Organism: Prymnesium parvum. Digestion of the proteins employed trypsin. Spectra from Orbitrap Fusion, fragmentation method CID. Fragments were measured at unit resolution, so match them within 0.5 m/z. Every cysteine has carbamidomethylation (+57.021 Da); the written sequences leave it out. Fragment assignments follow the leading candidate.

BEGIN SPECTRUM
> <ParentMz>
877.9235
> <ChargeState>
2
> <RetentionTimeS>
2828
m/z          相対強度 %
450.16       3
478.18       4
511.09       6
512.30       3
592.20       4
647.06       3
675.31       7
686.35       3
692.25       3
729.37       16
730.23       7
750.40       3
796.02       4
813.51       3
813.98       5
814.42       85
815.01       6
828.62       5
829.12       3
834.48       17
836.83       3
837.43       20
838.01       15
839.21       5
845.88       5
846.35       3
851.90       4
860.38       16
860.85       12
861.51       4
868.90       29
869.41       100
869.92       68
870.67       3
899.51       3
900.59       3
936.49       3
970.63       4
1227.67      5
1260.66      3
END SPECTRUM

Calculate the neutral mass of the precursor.
1753.832 Da, i.e. (m/z − 1.00728) × 2.

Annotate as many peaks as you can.
478.18 [y4], 511.09 [b5-NH3], 592.20 [y5], 729.37 [y6], 730.23 [y6+i], 813.98 [y15²⁺], 828.62 [y7], 869.41 [precursor-H2O²⁺], 970.63 [y9], 1227.67 [y11], 1260.66 [b12-NH3]

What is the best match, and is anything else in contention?
QNEGVQEAAVHNALM[+15.9949]K - very high, 99%

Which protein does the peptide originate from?
Clathrin heavy chain (AB1Y20_005212, A0AB34J4Q6), residues 267 to 282.